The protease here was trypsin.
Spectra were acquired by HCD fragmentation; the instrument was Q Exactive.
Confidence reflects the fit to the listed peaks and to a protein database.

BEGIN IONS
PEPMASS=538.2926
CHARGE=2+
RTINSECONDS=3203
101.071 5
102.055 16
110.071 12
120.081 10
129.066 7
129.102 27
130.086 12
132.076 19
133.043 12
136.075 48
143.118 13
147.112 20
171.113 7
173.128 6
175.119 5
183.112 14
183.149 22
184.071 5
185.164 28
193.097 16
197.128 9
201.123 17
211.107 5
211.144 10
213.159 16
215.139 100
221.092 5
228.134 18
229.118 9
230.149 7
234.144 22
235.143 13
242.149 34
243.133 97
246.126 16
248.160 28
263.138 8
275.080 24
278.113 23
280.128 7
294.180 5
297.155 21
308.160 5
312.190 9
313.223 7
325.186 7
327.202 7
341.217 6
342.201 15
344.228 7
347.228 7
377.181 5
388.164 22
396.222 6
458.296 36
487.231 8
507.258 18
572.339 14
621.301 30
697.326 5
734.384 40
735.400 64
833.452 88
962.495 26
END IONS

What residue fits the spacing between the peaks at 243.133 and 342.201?
The gap comes to 99.068. The residue that fits is valine (V), residue mass 99.068.

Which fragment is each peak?
215.139  a2
243.133  b2
833.452  y7
734.384  y6
621.301  y5
129.102  y1-18
962.495  y8
388.164  int(LNC[+57.0215])
234.144  y2
147.112  y1
507.258  y4
102.055  Imm-E
342.201  b3
133.043  Imm-C(cam)
130.086  y1-17
487.231  int(VLNC[+57.0215])
347.228  y3
327.202  int(VLN)

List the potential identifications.
IEVLNC[+57.0215]ISK
ID confidence: confident, 99%
Close rivals: none